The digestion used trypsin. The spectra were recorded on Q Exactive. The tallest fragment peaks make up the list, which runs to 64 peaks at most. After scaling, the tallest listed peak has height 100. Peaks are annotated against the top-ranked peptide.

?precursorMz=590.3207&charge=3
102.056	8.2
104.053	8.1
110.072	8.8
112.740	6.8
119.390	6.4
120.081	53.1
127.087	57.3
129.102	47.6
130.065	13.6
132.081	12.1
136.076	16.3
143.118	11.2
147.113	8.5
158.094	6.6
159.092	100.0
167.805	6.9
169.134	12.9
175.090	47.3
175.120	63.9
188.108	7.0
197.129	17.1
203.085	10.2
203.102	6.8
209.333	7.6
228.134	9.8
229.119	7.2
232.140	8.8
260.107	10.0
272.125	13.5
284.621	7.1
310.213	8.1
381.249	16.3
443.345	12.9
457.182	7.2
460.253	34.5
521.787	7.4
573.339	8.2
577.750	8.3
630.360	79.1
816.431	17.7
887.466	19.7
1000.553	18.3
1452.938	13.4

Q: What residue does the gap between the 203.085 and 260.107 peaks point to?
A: The difference is 57.022, which corresponds to glycine (G), residue mass 57.021.

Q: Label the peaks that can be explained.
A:
mz,ion
175.120,y1 +R
460.253,y4 +GID
573.339,y5 +I
630.360,y6 +G
816.431,y7 +W
887.466,y8 +A
1000.553,y9 +L
203.085,b2 +AM
260.107,b3 +G
158.094,y1-NH3
175.090,a2
169.134,int VP-CO
197.129,int VP
228.134,int GIG
229.119,int ID
272.125,int GVD
310.213,int PVL
381.249,int PVLA
104.053,imm. M
159.092,imm. W

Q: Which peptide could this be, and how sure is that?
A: AMGVDVPVLAWGIGIDR (almost certain)

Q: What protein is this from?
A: phenylalanine--tRNA ligase (pheS, A0A0B7GVG9, Treponema phagedenis), residues 473 to 489.